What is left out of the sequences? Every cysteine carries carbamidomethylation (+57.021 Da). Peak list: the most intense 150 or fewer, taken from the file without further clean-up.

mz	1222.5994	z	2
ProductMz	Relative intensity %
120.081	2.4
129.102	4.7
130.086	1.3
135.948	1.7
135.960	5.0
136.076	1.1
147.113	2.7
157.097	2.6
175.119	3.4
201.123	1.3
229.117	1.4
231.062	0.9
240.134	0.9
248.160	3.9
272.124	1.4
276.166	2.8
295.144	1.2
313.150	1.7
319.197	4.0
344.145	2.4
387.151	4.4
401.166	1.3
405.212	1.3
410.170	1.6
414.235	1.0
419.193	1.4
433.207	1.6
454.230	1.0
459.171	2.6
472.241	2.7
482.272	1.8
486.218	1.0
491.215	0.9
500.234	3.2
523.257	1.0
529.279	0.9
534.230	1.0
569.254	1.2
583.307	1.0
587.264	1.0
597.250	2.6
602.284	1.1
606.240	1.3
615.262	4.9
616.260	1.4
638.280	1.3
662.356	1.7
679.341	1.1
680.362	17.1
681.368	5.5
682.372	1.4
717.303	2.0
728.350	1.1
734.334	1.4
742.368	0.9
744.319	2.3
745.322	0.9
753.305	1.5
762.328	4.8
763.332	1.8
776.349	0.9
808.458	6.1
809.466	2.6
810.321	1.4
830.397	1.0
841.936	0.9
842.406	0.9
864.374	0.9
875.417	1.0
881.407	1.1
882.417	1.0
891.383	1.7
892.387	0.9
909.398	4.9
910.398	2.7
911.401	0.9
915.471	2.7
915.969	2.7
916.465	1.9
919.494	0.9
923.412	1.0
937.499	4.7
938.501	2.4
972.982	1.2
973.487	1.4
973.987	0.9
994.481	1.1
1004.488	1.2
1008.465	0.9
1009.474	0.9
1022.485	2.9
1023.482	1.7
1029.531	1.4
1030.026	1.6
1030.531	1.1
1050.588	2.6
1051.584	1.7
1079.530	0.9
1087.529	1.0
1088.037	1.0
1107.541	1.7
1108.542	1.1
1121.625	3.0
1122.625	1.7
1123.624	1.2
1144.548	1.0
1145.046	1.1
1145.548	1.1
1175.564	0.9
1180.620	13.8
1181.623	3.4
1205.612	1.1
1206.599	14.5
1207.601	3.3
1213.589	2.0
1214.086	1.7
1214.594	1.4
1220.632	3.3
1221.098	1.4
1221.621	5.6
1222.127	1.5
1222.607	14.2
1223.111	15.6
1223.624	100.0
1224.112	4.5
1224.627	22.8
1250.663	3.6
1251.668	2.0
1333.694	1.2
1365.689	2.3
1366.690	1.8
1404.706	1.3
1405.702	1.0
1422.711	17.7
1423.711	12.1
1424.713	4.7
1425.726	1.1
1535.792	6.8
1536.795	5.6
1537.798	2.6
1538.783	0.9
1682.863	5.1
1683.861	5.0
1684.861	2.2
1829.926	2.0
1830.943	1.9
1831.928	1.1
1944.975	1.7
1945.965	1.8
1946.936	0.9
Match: GVDDLDFFIGDEAIEKPTYATK
Estimated probability: 99%
Other contenders: none
Elemental formula: C111H166N24O38
Theoretical neutral mass: 2443.1795 Da
Mass error: +1.9 ppm
Share of listed intensity explained: 49%
Backbone bonds with an ion: 19 of 21
From protein: Actin-related protein 3 (ACTR3, P61158)
Position in protein: 54-75
Organism: Homo sapiens
Explained peaks: y1 at 147.113, y2 at 248.160, y3 at 319.197, y5 at 583.307, y6 at 680.362, y7 at 808.458, y8 at 937.499, y9 at 1050.588, y10 at 1121.625, y11 at 1250.663, y12 at 1365.689, y13 at 1422.711, y14 at 1535.792, y15 at 1682.863, y15++ at 841.936, y16 at 1829.926, y16++ at 915.471, y17 at 1944.975, y17++ at 972.982, y18++ at 1029.531, y20++ at 1144.548, b2 at 157.097, b3 at 272.124, b4 at 387.151, b5 at 500.234, b6 at 615.262, b7 at 762.328, b8 at 909.398, b9 at 1022.485, y1-NH3 at 130.086, y6-H2O at 662.356, y8-H2O at 919.494, y13-H2O at 1404.706, b6-H2O at 597.250, b7-H2O at 744.319, b8-H2O at 891.383, a2 at 129.102, a5 at 472.241, a6 at 587.264, a7 at 734.334, a8 at 881.407, a9 at 994.481, precursor-H2O++ at 1213.589, int(DL-CO) at 201.123, int(DL) at 229.117, int(DD) at 231.062, int(FF) at 295.144, int(DDL) at 344.145, int(DFF) at 410.170, int(FIGD) at 433.207, int(DDLD) at 459.171, int(DLDF) at 491.215, int(LDFF) at 523.257, immonium F at 120.081, immonium Y at 136.076, b6 iso1 at 616.260, y6 iso1 at 681.368, y6 iso2 at 682.372, b7-H2O iso1 at 745.322, b7 iso1 at 763.332, y7 iso1 at 809.466, a8 iso1 at 882.417, b8-H2O iso1 at 892.387, b8 iso1 at 910.398, b8 iso2 at 911.401, y16++ iso1 at 915.969, y16++ iso2 at 916.465, y8 iso1 at 938.501, y17++ iso1 at 973.487, y17++ iso2 at 973.987, b9 iso1 at 1023.482, y18++ iso1 at 1030.026, y18++ iso2 at 1030.531, y9 iso1 at 1051.584, y10 iso1 at 1122.625, y10 iso2 at 1123.624, y20++ iso1 at 1145.046, y20++ iso2 at 1145.548, precursor-H2O++ iso1 at 1214.086, precursor-H2O++ iso2 at 1214.594, y11 iso1 at 1251.668, y12 iso1 at 1366.690, y13-H2O iso1 at 1405.702, y13 iso1 at 1423.711, y13 iso2 at 1424.713, y13 iso3 at 1425.726, y14 iso1 at 1536.795, y14 iso2 at 1537.798, y15 iso1 at 1683.861, y15 iso2 at 1684.861, y16 iso1 at 1830.943, y17 iso1 at 1945.965

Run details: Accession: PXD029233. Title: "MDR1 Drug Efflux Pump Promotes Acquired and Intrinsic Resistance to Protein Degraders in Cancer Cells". The specimen is from Homo sapiens. Experimental condition: strain: SUM159; material: cancer cells; resistance: MZ1-resistant; extract: total proteome. The protein sample was treated with trypsin for digestion. Dissociation method: HCD.